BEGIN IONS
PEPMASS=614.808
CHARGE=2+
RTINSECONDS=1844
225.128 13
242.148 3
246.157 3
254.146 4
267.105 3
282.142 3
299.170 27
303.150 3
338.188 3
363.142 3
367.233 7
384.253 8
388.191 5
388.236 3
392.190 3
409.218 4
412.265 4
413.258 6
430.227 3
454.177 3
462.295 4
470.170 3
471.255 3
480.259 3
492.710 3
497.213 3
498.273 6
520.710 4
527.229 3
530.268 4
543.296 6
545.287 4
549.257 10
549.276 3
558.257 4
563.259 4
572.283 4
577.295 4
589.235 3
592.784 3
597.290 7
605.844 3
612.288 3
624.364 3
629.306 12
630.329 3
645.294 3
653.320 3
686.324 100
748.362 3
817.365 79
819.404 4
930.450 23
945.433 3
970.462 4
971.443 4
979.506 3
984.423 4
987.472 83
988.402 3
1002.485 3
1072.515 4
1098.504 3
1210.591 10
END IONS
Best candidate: LQGIMGGYYAR
Match confidence: near certain, 99%
Other contenders: none
Modifications: none; Theoretical neutral mass: 1227.6070 Da; Explained intensity: 64%; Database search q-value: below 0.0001; Specificity: one end was not made by the enzyme
Identified fragments: y6 = 686.324, y9 = 987.472, y7 = 817.365, b3 = 299.170, y8 = 930.450, y5 = 629.306, b5 = 543.296, y3 = 409.218, y4 = 572.283, y3-NH3 = 392.190, y2 = 246.157, y10-NH3 = 1098.504, b3-NH3 = 282.142, b2 = 242.148

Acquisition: Sample species: Caulobacter vibrioides NA1000. Sample details: strain: NA1000; medium: PYE. Digestion of the proteins employed trypsin. Acquired on timsTOF Pro.